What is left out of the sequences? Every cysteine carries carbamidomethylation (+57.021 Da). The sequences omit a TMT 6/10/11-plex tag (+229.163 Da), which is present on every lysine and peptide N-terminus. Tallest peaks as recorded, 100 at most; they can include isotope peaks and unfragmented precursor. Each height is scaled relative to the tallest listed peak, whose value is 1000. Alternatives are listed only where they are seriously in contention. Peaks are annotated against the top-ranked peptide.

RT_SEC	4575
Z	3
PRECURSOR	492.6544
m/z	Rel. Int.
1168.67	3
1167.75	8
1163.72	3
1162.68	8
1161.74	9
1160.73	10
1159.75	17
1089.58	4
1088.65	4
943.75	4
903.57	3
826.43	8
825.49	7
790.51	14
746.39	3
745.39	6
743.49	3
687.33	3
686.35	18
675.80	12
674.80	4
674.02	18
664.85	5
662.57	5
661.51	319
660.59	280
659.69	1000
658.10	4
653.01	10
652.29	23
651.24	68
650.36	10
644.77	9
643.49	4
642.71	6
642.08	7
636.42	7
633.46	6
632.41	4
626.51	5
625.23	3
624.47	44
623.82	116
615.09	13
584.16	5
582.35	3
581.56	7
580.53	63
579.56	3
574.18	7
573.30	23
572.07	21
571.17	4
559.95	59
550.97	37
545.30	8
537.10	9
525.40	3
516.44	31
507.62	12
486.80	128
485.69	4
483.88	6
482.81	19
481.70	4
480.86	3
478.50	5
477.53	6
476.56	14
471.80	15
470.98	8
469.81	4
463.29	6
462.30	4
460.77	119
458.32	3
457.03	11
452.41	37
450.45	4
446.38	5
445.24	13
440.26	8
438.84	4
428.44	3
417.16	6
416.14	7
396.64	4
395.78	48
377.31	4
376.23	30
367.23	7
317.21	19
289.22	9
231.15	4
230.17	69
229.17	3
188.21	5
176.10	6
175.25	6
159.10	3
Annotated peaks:
486.80  parent-H2O+++
395.78  y3++
550.97  b6++
452.41  y4++
516.44  y5++
376.23  y1
573.30  b3
574.18  b3 M+1
377.31  y1 M+1
Peptide candidates:
1. NTQLGKK 90%
Mods: only the fixed ones | Calculated mass: 1474.9440 Da | Precursor mass error: -1.8 ppm | From protein: RCG26428 (rCG_26428, A6HQJ0) | Protein positions: 2-8 | Residues the ladder does not order: N1-T2, G5-K6

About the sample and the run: Species: Rattus norvegicus. Recorded for this sample: strain: Han Wistar (RjHan:WI); time: 12 weeks on diet; diet: CDAA and CSAA animals mixed in one TMT plex. Peptides were generated by digestion with trypsin. Recorded with CID fragmentation (instrument: Orbitrap Fusion Lumos). MS2 resolution: low (0.5 m/z tolerance).